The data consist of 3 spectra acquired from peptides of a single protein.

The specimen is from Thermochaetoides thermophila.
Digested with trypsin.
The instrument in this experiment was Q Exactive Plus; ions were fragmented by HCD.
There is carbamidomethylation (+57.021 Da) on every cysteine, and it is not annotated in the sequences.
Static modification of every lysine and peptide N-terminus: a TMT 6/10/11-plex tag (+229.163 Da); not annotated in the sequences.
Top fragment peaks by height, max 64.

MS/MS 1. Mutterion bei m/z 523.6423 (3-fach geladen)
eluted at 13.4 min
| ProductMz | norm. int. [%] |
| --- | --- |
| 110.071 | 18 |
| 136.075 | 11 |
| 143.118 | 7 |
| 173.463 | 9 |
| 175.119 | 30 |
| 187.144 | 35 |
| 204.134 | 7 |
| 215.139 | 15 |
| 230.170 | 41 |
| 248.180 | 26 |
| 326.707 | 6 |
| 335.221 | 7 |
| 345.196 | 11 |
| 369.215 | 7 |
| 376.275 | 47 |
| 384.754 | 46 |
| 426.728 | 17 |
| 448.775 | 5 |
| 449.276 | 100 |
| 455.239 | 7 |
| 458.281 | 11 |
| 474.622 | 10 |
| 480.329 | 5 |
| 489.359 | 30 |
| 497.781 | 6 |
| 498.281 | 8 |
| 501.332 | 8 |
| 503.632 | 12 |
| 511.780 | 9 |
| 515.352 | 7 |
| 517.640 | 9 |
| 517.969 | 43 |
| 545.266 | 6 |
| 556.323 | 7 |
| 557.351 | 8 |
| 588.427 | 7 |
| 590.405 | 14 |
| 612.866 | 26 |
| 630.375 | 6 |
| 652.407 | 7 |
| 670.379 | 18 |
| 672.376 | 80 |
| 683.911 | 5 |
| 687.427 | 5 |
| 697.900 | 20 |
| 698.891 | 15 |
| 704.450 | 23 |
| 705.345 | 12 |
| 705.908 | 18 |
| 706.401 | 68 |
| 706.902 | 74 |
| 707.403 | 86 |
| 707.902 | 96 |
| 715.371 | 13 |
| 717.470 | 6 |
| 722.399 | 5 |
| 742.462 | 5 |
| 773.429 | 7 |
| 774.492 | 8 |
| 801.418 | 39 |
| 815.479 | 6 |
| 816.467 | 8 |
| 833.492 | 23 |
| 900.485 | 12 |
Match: DLVDEVHKR (confidence 0.99)
Peaks accounted for:
110.071	H immonium
175.119	y1
230.170	whole tag
326.707	y3-NH3^2
335.221	y3^2
345.196	b1
384.754	y4^2
449.276	y5^2
458.281	b2
497.781	y6-H2O^2
498.281	y6-NH3^2
515.352	y2-NH3
517.640	p-H2O^3
517.969	p-NH3^3
556.323	y7^2
557.351	b3
612.866	y8^2
652.407	y3-NH3
672.376	b4
697.900	b8^2
801.418	b5
900.485	b6

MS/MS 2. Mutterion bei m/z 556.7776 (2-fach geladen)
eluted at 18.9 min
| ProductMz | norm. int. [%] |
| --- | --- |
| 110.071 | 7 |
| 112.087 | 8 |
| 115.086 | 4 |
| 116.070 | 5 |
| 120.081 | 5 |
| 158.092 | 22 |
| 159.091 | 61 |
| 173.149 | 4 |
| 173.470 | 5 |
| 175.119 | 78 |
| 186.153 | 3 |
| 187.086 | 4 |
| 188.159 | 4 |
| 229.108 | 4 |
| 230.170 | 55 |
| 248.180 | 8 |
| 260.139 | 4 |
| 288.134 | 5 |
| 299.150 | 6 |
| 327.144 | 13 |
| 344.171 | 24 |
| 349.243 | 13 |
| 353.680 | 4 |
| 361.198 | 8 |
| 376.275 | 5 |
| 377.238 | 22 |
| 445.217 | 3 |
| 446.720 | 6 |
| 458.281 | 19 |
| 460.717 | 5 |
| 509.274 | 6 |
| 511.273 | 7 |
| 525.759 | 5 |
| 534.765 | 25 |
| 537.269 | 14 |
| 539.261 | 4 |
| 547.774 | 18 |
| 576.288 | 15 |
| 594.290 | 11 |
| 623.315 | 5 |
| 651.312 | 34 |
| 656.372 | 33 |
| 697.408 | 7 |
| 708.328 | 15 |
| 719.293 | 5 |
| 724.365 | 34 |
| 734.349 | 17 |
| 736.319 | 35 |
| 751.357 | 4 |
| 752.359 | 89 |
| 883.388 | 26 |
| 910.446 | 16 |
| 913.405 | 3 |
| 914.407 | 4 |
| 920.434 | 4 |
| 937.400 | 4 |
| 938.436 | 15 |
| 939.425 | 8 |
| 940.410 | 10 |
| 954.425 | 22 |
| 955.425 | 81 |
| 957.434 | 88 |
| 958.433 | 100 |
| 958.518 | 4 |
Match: FCGGTWR (confidence 0.99)
Peaks accounted for:
112.087	R-NH3 immonium
120.081	F immonium
158.092	y1-NH3
159.091	W immonium
175.119	y1
230.170	whole tag
260.139	y4^2
288.134	TW internal
344.171	y2-NH3
349.243	a1
361.198	y2
377.238	b1
445.217	y3-NH3
509.274	a2
537.269	b2
547.774	p-H2O^2
576.288	y5
594.290	b3
623.315	a4
651.312	b4
719.293	y6-NH3
724.365	a5
734.349	b5-H2O
736.319	y6
752.359	b5
910.446	a6
920.434	b6-H2O
938.436	b6

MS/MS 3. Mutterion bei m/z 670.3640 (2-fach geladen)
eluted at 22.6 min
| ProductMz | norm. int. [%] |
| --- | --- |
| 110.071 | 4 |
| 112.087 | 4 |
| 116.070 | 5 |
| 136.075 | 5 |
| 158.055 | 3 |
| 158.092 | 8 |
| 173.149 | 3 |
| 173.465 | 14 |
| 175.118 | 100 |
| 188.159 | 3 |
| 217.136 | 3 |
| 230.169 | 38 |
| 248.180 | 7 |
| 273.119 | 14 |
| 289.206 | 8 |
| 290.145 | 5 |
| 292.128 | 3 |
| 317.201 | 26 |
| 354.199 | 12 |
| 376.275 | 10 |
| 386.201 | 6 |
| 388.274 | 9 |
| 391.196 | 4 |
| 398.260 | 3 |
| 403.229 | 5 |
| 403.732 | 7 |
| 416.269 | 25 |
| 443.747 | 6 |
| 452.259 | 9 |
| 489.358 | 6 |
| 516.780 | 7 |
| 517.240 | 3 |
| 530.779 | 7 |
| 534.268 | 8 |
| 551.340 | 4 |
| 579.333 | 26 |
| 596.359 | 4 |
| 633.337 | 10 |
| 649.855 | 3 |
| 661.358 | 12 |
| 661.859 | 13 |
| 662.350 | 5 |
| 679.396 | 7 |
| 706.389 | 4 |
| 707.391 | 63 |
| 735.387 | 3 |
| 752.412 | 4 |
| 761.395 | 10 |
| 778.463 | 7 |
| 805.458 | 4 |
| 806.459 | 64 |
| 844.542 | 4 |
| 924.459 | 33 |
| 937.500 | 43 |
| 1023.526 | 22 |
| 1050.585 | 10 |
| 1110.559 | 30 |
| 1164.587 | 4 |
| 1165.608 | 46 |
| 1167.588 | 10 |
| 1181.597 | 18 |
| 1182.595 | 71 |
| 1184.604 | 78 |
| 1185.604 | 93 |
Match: SVYQVMIDR (confidence 0.99)
Peaks accounted for:
112.087	R-NH3 immonium
136.075	Y immonium
158.092	y1-NH3
175.118	y1
230.169	whole tag
273.119	y2-NH3
289.206	a1
290.145	y2
292.128	YQ internal
317.201	b1
386.201	y3-NH3
388.274	a2
391.196	VYQ internal
398.260	b2-H2O
403.229	y3
416.269	b2
517.240	y4-NH3
534.268	y4
551.340	a3
579.333	b3
633.337	y5
661.358	p-H2O^2
661.859	p-H2O^2 13C
679.396	a4
707.391	b4
761.395	y6
778.463	a5
806.459	b5
924.459	y7
937.500	b6
1023.526	y8
1050.585	b7
1165.608	b8

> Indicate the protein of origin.
alpha-amylase (CTHT_0020660, G0S3D9, Chaetomium thermophilum).

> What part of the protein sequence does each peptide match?
SVYQVMIDR (32-40), FCGGTWR (57-63), DLVDEVHKR (122-130).

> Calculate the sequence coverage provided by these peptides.
The peptides cover 25 of the 533 residues, i.e. 5%.